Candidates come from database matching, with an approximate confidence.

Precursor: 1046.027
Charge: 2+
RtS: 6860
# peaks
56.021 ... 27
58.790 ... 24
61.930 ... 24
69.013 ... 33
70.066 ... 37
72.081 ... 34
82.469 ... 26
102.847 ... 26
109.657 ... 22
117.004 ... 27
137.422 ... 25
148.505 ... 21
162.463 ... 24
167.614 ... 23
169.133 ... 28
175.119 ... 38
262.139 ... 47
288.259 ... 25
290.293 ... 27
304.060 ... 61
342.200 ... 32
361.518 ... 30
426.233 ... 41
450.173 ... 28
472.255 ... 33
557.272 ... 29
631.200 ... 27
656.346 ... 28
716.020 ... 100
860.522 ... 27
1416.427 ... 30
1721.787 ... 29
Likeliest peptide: VPSAAMVNILGASSTMDAIDK, low, 60%
Fragment assignments:
- 70.066: P immonium
- 72.081: V immonium
- 169.133: a2
- 262.139: y2
- 426.233: b5
- 557.272: b6
- 656.346: b7

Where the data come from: Taxon: Cryptococcus neoformans VNI. Conditions of this sample: strain: clinical isolate 2807 (VNI); material: cytoplasmic protein extract of yeast cells; medium: minimal medium. Protease: trypsin. Data were collected on Q Exactive HF.